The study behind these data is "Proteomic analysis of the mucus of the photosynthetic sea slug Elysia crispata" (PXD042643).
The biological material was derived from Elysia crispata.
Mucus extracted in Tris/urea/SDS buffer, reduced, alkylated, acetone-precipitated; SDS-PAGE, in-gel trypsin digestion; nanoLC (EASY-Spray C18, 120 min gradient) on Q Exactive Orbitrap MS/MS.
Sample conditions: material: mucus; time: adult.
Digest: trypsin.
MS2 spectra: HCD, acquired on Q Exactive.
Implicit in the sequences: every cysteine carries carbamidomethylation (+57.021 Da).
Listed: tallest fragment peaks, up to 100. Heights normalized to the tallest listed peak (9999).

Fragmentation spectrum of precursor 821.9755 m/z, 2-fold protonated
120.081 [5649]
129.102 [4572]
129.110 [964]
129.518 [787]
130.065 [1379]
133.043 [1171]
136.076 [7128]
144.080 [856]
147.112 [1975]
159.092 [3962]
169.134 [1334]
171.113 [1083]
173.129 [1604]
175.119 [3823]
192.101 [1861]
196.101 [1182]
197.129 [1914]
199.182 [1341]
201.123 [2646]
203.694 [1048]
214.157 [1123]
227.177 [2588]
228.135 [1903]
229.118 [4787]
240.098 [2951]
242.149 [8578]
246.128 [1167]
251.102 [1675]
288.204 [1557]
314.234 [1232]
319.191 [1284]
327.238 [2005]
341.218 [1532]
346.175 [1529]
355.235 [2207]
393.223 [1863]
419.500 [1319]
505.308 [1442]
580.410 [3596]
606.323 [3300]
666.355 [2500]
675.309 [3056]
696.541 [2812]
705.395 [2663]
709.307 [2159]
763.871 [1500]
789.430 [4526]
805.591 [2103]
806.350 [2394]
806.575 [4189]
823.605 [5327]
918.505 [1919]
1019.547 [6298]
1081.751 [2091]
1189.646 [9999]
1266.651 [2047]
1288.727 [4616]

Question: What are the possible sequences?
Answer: GALIVGITNVVGSSISR (99%)

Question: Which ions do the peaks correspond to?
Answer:
175.119,y1
214.157,a3
242.149,b3
327.238,a4
355.235,b4
606.323,y6
705.395,y7
918.505,y9
1019.547,y10
1189.646,y12
1288.727,y13